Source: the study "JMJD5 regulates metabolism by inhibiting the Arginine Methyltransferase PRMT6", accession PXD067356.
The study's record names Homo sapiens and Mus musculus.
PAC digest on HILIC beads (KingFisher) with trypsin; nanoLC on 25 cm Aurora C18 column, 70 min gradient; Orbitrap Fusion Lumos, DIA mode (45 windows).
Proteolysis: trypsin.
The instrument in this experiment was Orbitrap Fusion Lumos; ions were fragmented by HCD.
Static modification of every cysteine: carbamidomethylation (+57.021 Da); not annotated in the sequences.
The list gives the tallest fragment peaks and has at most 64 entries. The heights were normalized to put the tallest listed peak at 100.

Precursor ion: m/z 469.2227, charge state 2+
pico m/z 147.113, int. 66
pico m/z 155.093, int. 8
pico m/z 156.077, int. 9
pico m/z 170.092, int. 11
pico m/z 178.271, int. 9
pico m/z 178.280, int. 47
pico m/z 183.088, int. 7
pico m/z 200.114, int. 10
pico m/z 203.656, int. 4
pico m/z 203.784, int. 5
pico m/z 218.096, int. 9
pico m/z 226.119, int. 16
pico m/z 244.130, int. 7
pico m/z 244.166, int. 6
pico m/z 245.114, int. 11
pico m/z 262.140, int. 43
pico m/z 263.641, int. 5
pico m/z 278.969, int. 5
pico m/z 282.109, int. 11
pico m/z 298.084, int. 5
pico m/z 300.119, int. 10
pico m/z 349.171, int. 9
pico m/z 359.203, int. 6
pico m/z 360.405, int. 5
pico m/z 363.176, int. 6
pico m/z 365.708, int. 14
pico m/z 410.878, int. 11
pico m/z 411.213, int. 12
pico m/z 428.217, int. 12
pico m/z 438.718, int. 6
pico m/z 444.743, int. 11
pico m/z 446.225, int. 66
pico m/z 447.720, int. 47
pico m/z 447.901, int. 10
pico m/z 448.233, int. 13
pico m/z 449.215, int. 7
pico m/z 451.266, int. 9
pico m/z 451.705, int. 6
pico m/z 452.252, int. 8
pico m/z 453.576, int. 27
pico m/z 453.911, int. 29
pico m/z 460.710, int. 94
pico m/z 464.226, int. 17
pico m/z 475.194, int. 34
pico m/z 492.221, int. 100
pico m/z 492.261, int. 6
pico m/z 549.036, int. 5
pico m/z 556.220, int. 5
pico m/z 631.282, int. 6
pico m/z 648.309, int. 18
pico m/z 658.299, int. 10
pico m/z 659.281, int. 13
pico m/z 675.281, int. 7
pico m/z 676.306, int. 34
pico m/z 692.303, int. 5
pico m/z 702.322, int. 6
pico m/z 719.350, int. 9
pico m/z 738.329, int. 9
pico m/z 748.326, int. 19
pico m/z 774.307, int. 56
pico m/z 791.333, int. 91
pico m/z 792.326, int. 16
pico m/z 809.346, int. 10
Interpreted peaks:
- 492.221: b3
- 460.710: precursor-NH3++
- 791.333: b6
- 147.113: y1
- 446.225: y4
- 774.307: b6-NH3
- 262.140: y2
- 676.306: b5
- 475.194: b3-NH3
- 648.309: a5
- 464.226: a3
- 659.281: b5-NH3
- 428.217: y4-H2O
- 245.114: y2-NH3
- 282.109: int(PSD-H2O)
- 200.114: b1
- 300.119: int(PSD)
- 658.299: b5-H2O
- 738.329: y6
- 349.171: y3
- 244.130: y2-H2O
- 363.176: b2
Call: [+43.0058]-RYEPSDK
Posterior probability: 90%
Not ruled out: none close
Modifications: carbamylation on the N-terminus; Precursor error: +0.8 ppm; Cleavages seen: 6 of 6; Observed mass: 936.431 Da; Residues whose order the peaks leave open: none